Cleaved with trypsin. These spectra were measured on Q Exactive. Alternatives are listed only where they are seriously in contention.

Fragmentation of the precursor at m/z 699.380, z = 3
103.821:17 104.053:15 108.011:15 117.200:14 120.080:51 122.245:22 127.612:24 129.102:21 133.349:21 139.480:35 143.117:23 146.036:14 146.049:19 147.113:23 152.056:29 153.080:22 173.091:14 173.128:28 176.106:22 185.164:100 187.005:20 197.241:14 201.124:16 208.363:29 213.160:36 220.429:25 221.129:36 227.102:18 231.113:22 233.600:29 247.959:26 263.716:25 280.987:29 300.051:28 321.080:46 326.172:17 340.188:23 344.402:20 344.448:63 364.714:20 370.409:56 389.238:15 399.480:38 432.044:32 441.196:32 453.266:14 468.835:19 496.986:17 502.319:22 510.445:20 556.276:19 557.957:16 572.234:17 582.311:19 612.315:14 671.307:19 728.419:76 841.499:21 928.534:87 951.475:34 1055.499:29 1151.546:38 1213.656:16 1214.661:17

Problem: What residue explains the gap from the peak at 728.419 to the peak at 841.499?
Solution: A residue mass of 113.084, that of leucine or isoleucine (L/I), matches the observed gap of 113.080.

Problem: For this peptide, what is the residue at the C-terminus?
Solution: Lysine, written K.

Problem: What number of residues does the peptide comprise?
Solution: 19 residues in total.

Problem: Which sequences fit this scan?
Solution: VIDPLDMVDGISLPELLEK
Estimated probability: 99%

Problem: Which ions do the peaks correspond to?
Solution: 104.05 is immonium M; 129.10 is y1-18; 147.11 is y1; 185.16 is a2; 213.16 is b2; 326.17 is int(IDP); 340.19 is int(LPE); 364.71 is y6^2; 389.24 is y3; 441.20 is int(DPLD); 453.27 is int(LPEL); 502.32 is y4; 556.28 is int(PLDMV); 582.31 is int(PELLE); 671.31 is int(PLDMVD); 728.42 is y6; 841.50 is y7; 928.53 is y8; 1055.50 is b10; 1213.66 is y11; 1214.66 is y11 iso1

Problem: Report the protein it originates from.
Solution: Valine--tRNA ligase (valS, Q8XCB3, Escherichia coli), residues 562 to 580.